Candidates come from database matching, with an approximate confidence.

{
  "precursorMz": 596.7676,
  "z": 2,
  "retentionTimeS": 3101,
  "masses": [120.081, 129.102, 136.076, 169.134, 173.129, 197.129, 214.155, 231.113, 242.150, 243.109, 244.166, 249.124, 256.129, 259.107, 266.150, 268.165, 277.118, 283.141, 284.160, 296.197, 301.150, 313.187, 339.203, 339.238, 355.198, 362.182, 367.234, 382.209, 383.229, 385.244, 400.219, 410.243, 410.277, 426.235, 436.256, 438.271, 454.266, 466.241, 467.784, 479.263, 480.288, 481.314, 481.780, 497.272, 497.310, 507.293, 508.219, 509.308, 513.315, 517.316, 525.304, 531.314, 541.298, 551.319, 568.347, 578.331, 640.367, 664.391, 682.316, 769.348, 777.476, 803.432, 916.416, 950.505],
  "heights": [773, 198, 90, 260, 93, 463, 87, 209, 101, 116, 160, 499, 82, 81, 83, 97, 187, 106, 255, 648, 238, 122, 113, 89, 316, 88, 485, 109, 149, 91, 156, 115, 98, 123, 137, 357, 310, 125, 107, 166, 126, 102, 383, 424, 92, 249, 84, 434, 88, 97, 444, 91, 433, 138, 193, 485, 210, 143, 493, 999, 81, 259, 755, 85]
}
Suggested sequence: EFFSSEQYR
Confidence: firm, 99%
Molecular formula: C54H73N13O18
Calculated mass: 1191.5197 Da
Precursor mass error: +0.8 ppm
Explained intensity: 27%
Bonds covered: 4 of 8
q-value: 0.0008
Measured neutral mass: 1191.521 Da
Order not shown by the fragments: E1-F2, S5-E6, Q7-R9
Fragment assignments: immonium F 120.081 | immonium Y 136.076 | a2 249.124 | b2-H2O 259.107 | b2 277.118 | y3 466.241 | y5 682.316 | y6 769.348 | y7 916.416

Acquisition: The sample originates from Homo sapiens. Sample details: extract: HLA-I bound peptides (immunoprecipitation). The workflow contained no protease digestion step. How were the spectra acquired? On Orbitrap Fusion Lumos, using HCD.